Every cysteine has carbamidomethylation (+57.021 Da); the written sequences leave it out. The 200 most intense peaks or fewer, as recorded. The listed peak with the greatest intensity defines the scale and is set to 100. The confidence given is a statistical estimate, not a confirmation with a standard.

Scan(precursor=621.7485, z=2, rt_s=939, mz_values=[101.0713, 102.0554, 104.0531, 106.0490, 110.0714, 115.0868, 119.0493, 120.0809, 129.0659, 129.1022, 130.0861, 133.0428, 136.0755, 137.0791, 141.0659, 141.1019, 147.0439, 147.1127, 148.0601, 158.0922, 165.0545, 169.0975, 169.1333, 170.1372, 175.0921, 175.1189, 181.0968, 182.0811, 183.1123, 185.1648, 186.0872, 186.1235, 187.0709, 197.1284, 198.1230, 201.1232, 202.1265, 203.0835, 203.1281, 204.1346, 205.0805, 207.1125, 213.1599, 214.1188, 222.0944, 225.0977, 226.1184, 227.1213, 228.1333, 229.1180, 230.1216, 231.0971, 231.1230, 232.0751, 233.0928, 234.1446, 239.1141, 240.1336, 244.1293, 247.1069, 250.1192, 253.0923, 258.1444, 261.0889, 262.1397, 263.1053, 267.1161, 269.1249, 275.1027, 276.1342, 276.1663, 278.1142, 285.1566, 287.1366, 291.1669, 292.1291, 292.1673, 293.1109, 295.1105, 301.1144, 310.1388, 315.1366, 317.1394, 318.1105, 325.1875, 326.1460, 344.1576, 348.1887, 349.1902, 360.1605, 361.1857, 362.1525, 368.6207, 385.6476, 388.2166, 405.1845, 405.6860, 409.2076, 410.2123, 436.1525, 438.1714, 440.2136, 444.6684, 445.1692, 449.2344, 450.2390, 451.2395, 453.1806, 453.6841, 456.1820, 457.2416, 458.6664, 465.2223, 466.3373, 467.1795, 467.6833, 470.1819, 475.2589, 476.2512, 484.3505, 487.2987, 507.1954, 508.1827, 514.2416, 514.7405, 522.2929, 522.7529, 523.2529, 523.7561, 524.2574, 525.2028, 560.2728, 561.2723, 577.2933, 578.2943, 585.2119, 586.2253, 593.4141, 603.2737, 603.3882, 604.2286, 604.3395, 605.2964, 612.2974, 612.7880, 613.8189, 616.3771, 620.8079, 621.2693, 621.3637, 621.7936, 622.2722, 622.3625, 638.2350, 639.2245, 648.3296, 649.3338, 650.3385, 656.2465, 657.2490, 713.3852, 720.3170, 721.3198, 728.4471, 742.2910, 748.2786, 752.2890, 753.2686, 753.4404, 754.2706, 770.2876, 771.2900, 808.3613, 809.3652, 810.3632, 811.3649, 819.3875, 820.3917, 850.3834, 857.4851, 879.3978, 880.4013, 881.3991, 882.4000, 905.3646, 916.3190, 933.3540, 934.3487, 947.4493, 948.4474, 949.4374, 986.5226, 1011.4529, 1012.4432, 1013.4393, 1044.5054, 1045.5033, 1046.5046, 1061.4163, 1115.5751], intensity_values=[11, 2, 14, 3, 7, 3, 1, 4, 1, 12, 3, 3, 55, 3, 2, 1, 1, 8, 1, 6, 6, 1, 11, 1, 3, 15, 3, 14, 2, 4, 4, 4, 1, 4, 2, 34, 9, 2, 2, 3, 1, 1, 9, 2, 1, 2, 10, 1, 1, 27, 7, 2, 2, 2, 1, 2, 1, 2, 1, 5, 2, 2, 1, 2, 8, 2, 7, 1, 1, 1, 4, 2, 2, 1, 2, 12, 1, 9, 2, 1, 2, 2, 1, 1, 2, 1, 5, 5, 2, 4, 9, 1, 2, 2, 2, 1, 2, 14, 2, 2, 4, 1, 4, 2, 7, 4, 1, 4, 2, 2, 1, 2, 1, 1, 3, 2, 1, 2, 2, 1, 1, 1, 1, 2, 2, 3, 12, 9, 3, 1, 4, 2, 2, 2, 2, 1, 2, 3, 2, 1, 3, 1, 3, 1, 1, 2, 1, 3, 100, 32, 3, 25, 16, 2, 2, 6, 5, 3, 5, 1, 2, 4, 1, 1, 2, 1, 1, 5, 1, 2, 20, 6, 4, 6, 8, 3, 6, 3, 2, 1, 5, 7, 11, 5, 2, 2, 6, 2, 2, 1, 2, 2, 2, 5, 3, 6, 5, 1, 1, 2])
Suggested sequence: NADHSMNYQY - confident
Molecular formula: C52H71N15O19S
Matched intensity: 23%
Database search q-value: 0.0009
From protein: Interleukin enhancer-binding factor 3 (ILF3, Q12906)
Protein's organism: Homo sapiens
Neutral mass: 1241.482 Da
Termini: one end was not made by the enzyme
Stretches of unproven order: N1-A2
Matched peaks:
imm Q: 101.0713
imm M: 104.0531
imm H: 110.0714
imm Y: 136.0755
imm Y M+1: 137.0791
a2: 158.0922
y1: 182.0811
b2: 186.0872
b5 2+: 263.1053
y2-H2O: 292.1291
y2-NH3: 293.1109
b3: 301.1144
y2: 310.1388
b7 2+: 385.6476
b4: 438.1714
y3-NH3: 456.1820
b8-NH3 2+: 458.6664
b8 2+: 467.1795
b8 2+ M+1: 467.6833
internal HSMN: 470.1819
b5-H2O: 507.1954
b5-NH3: 508.1827
b5: 525.2028
b6-H2O: 638.2350
b6-NH3: 639.2245
b6: 656.2465
b6 M+1: 657.2490
a7: 742.2910
b7-NH3: 753.2686
b7-NH3 M+1: 754.2706
b7: 770.2876
b7 M+1: 771.2900
b8-NH3: 916.3190
b8: 933.3540
b9: 1061.4163

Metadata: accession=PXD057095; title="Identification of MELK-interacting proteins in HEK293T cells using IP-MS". Derived from Homo sapiens. Recorded for this sample: strain: HEK293T; material: cell lysate; extract: anti-FLAG immunoprecipitate, 3×FLAG peptide eluate; time: 48 h after transfection. The peptides come from proteins digested with trypsin. MS/MS on Q Exactive HF, fragmentation by HCD.